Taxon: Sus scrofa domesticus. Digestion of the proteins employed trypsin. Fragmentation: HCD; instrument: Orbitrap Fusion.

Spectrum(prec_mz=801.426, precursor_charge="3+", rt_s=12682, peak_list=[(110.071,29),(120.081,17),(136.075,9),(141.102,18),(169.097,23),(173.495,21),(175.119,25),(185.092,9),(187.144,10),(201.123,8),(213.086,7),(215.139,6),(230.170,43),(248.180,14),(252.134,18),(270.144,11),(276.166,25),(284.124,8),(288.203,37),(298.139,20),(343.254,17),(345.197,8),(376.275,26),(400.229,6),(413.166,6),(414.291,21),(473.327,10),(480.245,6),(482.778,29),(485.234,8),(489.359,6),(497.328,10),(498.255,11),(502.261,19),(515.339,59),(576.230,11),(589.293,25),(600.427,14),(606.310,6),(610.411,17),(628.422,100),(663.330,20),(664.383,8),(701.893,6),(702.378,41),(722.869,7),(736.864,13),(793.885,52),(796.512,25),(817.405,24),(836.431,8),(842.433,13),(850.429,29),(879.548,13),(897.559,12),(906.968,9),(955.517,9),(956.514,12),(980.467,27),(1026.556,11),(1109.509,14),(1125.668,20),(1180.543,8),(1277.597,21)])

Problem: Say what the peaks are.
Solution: y1 +R at 175.119; y2 +T at 276.166; y4 +PE at 502.261; y5 +S at 589.293; y6 +I at 702.378; y7 +D at 817.405; y8 +Y at 980.467; y9 +E at 1109.509; y10 +A at 1180.543; y11 +P at 1277.597; b1 +(tmt)-L at 343.254; b2 +A at 414.291; b3 +T at 515.339; b4 +L at 628.422; b6 +PA at 796.512; b7 +T at 897.559; b9 +LD at 1125.668; y4-NH3 at 485.234; b3-H2O at 497.328; b4-H2O at 610.411; b7-H2O at 879.548; a4 at 600.427; int PA-CO at 141.102; int PA at 169.097; int SP at 185.092; int TL-CO at 187.144; int IS at 201.123; int DP at 213.086; int TL at 215.139; int PAT-H2O at 252.134; int PAT at 270.144; int DPA at 284.124; int PAE at 298.139; int DPAE at 413.166; int PATLD at 498.255; int PAEYD at 576.230; imm Y at 136.075; cleaved tag at 230.170

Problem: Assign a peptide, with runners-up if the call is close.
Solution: (tmt)-LATLPATLDPAEYDISPETR
Confidence: 99%

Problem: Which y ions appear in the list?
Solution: y1, y2, y4, y5, y6, y7, y8, y9, y10 and y11.

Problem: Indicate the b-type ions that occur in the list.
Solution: b1, b2, b3, b4, b6, b7 and b9.